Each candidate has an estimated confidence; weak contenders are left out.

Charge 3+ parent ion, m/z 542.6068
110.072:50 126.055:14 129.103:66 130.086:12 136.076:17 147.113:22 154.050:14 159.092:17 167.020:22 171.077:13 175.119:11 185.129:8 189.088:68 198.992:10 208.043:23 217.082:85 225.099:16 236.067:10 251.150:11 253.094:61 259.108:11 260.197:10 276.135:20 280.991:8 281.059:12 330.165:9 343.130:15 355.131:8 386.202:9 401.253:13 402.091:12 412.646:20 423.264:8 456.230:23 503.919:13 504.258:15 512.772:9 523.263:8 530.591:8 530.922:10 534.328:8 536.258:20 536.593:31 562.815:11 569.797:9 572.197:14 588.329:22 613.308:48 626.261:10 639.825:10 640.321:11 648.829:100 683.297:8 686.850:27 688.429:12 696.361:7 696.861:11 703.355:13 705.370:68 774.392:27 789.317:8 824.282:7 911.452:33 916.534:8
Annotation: 110.072 [imm(H)] | 136.076 [imm(Y)] | 175.119 [y(1)] | 185.129 [IA internal] | 189.088 [a(2)] | 217.082 [b(2)] | 225.099 [DH-CO internal] | 251.150 [IH internal] | 253.094 [DH internal] | 330.165 [b(3)] | 386.202 [IASN internal] | 456.230 [y(7)(2+)] | 504.258 [y(8)-NH3(2+)] | 512.772 [y(8)(2+)] | 569.797 [y(9)(2+)] | 588.329 [y(4)] | 613.308 [y(10)(2+)] | 639.825 [y(11)-H2O(2+)] | 640.321 [y(11)-NH3(2+)] | 648.829 [y(11)(2+)] | 696.361 [y(12)-H2O(2+)] | 696.861 [y(12)-NH3(2+)] | 703.355 [y(5)] | 705.370 [y(12)(2+)] | 774.392 [y(6)] | 911.452 [y(7)]
Sequence: SEIASNIHADHLYR
Confidence in the match: firm, 99%
PTMs: none
Formula: C70H108N22O23
Calculated mass: 1624.7958 Da
Error: +1.7 ppm
Share of listed intensity explained: 57%
Cleavages seen: 10 of 13
Protein: NADH-ubiquinone oxidoreductase subunit 8 (LOC103508771, A0A1S4EB99)
Organism: Diaphorina citri
Precursor neutral mass: 1624.799 Da
Order taken from the database: S1-E2, H11-Y13

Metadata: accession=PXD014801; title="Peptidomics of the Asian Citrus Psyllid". Source organism: Diaphorina citri. Proteolytic digestion was not part of the sample preparation. Run on Orbitrap Fusion Lumos.